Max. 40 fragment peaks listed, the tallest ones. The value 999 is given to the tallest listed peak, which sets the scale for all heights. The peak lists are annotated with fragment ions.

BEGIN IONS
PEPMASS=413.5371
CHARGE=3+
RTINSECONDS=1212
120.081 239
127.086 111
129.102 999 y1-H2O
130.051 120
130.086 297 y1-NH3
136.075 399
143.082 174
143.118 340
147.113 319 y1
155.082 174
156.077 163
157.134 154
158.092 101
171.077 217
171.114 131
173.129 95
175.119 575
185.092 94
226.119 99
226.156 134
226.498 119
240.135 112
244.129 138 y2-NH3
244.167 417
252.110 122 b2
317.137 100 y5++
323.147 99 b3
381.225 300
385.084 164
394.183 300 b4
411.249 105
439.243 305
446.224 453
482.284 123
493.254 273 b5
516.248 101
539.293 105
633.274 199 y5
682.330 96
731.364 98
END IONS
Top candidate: NHAAVLPDC[Carbamidomethyl]NK 99%
Formula: C51H83N17O17S
Calculated monoisotopic mass: 1237.5874 Da
Error: +1.7 ppm
Bond coverage: 6 of 10
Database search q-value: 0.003
Order taken from the database: N1-H2, P7-N10

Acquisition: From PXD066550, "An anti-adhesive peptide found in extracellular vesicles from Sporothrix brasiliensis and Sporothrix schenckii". The sample was prepared from Sporothrix sp. Cleavage enzyme: trypsin. Fragmentation by HCD; spectra measured on Orbitrap Exploris 480.